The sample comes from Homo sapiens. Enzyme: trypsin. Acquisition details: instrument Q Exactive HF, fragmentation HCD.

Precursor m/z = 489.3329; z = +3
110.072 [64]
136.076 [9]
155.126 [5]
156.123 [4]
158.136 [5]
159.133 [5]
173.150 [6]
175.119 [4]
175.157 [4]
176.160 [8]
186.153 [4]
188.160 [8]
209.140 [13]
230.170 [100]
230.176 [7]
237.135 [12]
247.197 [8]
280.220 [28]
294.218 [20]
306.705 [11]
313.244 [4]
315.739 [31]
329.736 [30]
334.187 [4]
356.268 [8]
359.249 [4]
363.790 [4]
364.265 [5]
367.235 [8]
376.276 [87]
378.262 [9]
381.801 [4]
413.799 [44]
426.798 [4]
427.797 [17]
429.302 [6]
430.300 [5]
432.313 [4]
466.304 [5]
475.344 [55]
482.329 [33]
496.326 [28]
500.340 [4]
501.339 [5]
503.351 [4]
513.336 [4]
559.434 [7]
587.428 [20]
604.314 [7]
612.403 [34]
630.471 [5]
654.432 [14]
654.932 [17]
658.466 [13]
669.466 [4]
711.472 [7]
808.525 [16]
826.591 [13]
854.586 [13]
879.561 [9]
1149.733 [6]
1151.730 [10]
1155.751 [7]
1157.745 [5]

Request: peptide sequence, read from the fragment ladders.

The precursor ion at m/z 489.3329 carries charge 3+, so its neutral mass is 1464.977 Da.

The y ions, taken from the C-terminus, build up from water plus a proton (19.018):
y1 376.276: +357.258 = K(+229.16)
y2 475.344: +99.068 = V
y3 612.403: +137.059 = H
y4 711.472: +99.069 = V
y5 808.525: +97.053 = P
y6 879.561: +71.036 = A
Difference between MH+ and the last y ion: 586.42 = K(+229.16) with the terminal +229.16

b series (read from the N-terminus; start 1.007, a proton):
b1 587.428: +586.421 = K(+229.16) with the terminal +229.16
b2 658.466: +71.038 = A
b4 854.586: +196.120 = tentatively P + V, order unknown
From the last b ion to the whole peptide (MH+ - H2O): 593.39 = an open gap

Peptide match (+229.16)-K(+229.16)APVHVK(+229.16); calc. mass 1464.975 Da.

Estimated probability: 99%
Annotation:
376.276 y1
475.344 y2
612.403 y3
306.705 y3 2+
711.472 y4
808.525 y5
879.561 y6
587.428 b1
294.218 b1 2+
658.466 b2
329.736 b2 2+
378.262 b3 2+
854.586 b4
427.797 b4 2+
496.326 b5 2+
359.249 y1-NH3
559.434 a1
630.471 a2
826.591 a4
209.140 internal-VH-CO
237.135 internal-VH
334.187 internal-PVH
110.072 immonium H
230.170 cleaved tag